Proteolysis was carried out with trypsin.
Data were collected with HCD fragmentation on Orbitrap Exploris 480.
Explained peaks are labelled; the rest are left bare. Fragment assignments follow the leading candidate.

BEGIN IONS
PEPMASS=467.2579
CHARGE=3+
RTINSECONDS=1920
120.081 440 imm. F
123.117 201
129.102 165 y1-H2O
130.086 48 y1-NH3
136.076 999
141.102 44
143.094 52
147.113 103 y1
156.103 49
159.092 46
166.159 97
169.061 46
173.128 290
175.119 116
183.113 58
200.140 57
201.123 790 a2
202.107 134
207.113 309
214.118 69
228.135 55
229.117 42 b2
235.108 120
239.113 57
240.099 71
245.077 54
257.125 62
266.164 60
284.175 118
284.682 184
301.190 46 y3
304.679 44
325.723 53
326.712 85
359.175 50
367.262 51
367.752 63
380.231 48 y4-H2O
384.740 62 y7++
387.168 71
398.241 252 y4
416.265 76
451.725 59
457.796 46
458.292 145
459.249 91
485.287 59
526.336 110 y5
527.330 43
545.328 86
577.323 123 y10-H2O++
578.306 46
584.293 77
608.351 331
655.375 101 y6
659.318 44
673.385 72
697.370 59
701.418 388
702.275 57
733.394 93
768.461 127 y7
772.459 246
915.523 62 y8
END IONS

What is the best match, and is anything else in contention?
- DIQQFIEKPPGK	0.99

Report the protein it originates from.
Uncharacterized protein YjjU (yjjU, P39407, Escherichia coli), residues 248 to 259.